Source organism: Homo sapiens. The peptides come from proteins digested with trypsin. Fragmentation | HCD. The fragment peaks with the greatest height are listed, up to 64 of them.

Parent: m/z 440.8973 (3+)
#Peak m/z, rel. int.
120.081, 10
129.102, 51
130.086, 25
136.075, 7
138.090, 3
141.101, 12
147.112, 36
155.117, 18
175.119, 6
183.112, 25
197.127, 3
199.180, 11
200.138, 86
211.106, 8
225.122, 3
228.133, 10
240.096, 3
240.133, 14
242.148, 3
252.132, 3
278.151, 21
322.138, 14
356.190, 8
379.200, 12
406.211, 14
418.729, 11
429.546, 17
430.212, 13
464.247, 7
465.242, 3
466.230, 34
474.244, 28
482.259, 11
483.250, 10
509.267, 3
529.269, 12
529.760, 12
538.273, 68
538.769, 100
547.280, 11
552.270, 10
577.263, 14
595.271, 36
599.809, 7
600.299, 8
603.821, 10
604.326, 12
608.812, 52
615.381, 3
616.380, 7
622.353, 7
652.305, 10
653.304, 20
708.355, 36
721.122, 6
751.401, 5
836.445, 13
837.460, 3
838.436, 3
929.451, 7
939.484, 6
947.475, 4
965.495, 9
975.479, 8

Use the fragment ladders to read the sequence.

Neutral precursor mass: 1319.670 Da, from m/z 440.8973 at charge 3+.

The y ions, taken from the C-terminus, build up from water plus a proton (19.018):
y1 147.112: +128.094 = K
y2 278.151: +131.039 = M
y3 379.200: +101.049 = T
y4 466.230: +87.030 = S
y5 595.271: +129.041 = E
y6 708.355: +113.084 = L/I
y7 836.445: +128.090 = K
y8 965.495: +129.050 = E
Final y -> MH+: 355.18 = an unresolved gap

b series, read from the N-terminus, beginning at a proton (1.007):
b2 228.133: +227.126 = a gap that could be A + R, or L/I + N, or Q + V
b3 356.190: +128.057 = Q

Partial sequence: [227.126]QEKLESTMK. I and L are not distinguished.

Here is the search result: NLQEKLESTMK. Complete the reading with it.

NL accounts for the 227.126 gap (calc. 227.127).
Calculated mass 1319.676 Da; observed 1319.670 Da.

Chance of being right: 99%
Peaks accounted for:
* 147.112 = y1 +K
* 278.151 = y2 +M
* 379.200 = y3 +T
* 466.230 = y4 +S
* 595.271 = y5 +E
* 708.355 = y6 +L
* 836.445 = y7 +K
* 418.729 = y7++
* 965.495 = y8 +E
* 483.250 = y8++
* 547.280 = y9++ +Q
* 603.821 = y10++ +L
* 228.133 = b2 +NL
* 356.190 = b3 +Q
* 129.102 = y1-H2O
* 130.086 = y1-NH3
* 577.263 = y5-H2O
* 947.475 = y8-H2O
* 474.244 = y8-H2O++
* 538.273 = y9-H2O++
* 538.769 = y9-NH3++
* 211.106 = b2-NH3
* 838.436 = b7-NH3
* 200.138 = a2
* 242.148 = int(LQ)
* 604.326 = y10++ 13C